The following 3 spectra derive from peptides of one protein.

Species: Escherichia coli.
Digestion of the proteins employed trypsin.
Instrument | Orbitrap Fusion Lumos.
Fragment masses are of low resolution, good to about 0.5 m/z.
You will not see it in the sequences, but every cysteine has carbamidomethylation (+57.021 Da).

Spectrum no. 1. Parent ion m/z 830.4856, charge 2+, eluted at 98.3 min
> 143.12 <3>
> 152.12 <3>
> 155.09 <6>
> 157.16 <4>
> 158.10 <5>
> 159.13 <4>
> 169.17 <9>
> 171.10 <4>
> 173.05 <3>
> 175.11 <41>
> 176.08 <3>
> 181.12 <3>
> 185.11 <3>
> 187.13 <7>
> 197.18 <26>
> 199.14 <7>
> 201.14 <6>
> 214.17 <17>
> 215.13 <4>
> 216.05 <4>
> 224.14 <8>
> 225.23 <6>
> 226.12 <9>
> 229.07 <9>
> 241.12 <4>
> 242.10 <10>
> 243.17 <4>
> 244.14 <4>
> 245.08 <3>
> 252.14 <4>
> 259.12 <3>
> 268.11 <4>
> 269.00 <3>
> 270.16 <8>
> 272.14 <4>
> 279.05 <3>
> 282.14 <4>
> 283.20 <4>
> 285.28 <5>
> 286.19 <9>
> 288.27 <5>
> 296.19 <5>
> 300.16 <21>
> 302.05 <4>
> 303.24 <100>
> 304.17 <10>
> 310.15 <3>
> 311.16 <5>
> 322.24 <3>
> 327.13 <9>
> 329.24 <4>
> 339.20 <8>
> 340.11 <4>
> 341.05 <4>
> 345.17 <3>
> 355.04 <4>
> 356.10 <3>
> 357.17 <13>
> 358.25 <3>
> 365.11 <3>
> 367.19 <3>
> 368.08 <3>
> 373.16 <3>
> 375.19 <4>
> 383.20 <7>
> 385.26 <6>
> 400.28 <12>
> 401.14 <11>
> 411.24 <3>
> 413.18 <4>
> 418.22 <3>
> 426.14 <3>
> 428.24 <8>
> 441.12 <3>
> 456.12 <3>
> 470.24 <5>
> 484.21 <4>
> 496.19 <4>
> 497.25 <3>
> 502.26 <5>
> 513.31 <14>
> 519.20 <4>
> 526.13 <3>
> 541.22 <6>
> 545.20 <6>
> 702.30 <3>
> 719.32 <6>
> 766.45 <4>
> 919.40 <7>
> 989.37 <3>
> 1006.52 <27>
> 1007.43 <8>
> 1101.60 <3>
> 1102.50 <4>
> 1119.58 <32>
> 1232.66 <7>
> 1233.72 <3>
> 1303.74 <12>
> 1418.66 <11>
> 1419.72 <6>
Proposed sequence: KIDAIISSLSITDKR [high, 99%]
Fragment ions: 303.24 is y2, 175.11 is y1, 1119.58 is y10, 1006.52 is y9, 214.17 is a2, 513.31 is a5, 357.17 is b3, 1303.74 is y12, 400.28 is a4 or y3-H2O, 1418.66 is y13, 242.10 is b2, 286.19 is y2-NH3, 339.20 is b3-H2O, 224.14 is b2-H2O, 1007.43 is y9 M+1, 428.24 is b4, 1232.66 is y11, 919.40 is y8, 719.32 is y6, 1419.72 is y13 M+1, 541.22 is b5, 158.10 is y1-NH3, 502.26 is y4-NH3, 157.16 is y1-H2O, 519.20 is y4, 329.24 is a3, 766.45 is y14 2+, 358.25 is b3 M+1, 1233.72 is y11 M+1, 1101.60 is y10-H2O, 411.24 is b4-NH3, 702.30 is y6-NH3, 418.22 is y3

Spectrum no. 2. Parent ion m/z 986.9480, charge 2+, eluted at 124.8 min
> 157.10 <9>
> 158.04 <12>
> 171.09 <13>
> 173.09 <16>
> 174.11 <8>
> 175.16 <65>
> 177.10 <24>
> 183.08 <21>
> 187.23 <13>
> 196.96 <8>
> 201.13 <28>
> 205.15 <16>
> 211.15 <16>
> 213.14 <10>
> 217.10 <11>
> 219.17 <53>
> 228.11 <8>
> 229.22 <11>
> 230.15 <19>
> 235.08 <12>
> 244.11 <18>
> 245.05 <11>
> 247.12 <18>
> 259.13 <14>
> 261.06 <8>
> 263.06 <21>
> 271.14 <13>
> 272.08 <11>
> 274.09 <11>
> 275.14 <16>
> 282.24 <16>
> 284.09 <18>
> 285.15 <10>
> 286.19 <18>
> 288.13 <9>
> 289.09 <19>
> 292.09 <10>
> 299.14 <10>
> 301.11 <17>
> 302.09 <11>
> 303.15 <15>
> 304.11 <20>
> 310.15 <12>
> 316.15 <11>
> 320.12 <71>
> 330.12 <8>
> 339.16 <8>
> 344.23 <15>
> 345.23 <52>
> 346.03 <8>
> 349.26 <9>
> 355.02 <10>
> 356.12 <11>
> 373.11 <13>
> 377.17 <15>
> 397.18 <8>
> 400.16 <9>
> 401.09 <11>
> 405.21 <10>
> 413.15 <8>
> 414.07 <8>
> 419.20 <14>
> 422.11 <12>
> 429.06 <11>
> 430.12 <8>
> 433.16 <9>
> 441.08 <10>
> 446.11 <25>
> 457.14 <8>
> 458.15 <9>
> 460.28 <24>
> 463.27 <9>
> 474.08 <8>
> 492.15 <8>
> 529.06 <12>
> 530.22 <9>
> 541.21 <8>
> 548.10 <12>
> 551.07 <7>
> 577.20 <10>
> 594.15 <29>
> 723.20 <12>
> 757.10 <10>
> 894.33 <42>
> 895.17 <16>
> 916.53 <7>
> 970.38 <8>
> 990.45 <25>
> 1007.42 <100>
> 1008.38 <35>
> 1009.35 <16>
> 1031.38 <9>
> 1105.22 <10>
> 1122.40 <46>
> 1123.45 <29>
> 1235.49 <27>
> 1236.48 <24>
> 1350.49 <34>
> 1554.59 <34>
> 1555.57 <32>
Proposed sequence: GDFVGFDIDLGNEMCKR [high, 99%]
Fragment ions: 1007.42 is y8, 320.12 is b3, 175.16 is y1, 1122.40 is y9, 894.33 is y7, 1008.38 is y8 M+1, 1350.49 is y11, 1554.59 is y13, 1555.57 is y13 M+1, 594.15 is y4, 1123.45 is y9 M+1, 1235.49 is y10, 446.11 is y3-NH3, 1236.48 is y10 M+1, 173.09 is b2, 895.17 is y7 M+1, 303.15 is y2, 419.20 is b4, 158.04 is y1-NH3, 723.20 is y5, 401.09 is b4-H2O, 577.20 is y4-NH3, 292.09 is a3, 463.27 is y3, 458.15 is b5-H2O, 157.10 is y1-H2O

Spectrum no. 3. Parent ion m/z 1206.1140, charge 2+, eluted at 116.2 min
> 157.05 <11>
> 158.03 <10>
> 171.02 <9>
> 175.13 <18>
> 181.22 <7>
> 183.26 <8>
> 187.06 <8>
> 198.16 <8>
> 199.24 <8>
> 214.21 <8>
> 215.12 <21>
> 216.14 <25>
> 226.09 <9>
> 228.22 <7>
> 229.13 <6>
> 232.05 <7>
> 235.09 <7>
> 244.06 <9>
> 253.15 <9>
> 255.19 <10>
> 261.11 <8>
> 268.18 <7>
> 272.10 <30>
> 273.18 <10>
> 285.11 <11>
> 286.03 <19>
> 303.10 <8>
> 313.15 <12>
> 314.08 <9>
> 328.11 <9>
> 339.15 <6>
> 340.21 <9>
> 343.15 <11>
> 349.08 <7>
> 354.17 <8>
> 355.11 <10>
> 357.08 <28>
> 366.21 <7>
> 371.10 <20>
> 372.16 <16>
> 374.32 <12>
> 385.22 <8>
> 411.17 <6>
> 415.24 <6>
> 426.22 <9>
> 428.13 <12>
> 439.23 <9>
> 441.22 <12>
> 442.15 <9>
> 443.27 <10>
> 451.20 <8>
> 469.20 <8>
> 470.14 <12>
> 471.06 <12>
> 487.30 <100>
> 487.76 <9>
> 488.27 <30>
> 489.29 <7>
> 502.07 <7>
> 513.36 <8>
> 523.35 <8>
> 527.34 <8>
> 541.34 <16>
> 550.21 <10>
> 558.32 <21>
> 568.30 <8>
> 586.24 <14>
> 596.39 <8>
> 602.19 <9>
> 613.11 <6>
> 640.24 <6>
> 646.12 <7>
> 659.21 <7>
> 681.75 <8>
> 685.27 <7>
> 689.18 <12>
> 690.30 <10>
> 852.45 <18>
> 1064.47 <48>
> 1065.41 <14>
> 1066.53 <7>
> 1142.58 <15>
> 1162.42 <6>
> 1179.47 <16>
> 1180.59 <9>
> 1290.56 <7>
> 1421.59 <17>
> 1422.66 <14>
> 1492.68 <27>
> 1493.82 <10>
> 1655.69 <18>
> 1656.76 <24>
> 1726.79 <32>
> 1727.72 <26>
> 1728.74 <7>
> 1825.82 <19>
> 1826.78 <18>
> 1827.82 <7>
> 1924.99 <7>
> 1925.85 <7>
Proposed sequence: SKGVDVVAYANQDLVYSDLAAGR [high, 98%]
Fragment ions: 487.30 is y5 or b5, 1064.47 is y10, 1726.79 is y16, 357.08 is y4-NH3, 1492.68 is y14, 1727.72 is y16 M+1, 216.14 is b2, 215.12 is y2-NH3, 558.32 is a6, 286.03 is y3-NH3, 1825.82 is y17, 852.45 is y8, 175.13 is y1, 1655.69 is y15, 1826.78 is y17 M+1, 1421.59 is y13, 1179.47 is y11, 586.24 is b6, 1422.66 is y13 M+1, 1065.41 is y10 M+1, 689.18 is y7, 374.32 is y4, 470.14 is b5-NH3 or y5-NH3, 157.05 is y1-H2O, 285.11 is y3-H2O, 1493.82 is y14 M+1, 355.11 is b4-NH3, 255.19 is b3-H2O, 1180.59 is y11 M+1, 602.19 is y6, 469.20 is b5-H2O or y5-H2O, 198.16 is b2-H2O, 568.30 is b6-H2O, 303.10 is y3, 354.17 is b4-H2O, 214.21 is y2-H2O, 232.05 is y2, 685.27 is b7, 1290.56 is y12-NH3

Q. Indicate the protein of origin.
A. Lysine/arginine/ornithine-binding periplasmic protein (argT, P09551).

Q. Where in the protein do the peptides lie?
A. GDFVGFDIDLGNEMCKR (46-62), KIDAIISSLSITDKR (85-99), SKGVDVVAYANQDLVYSDLAAGR (154-176).

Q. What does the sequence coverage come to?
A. 55 of 260 amino acid residues (21%).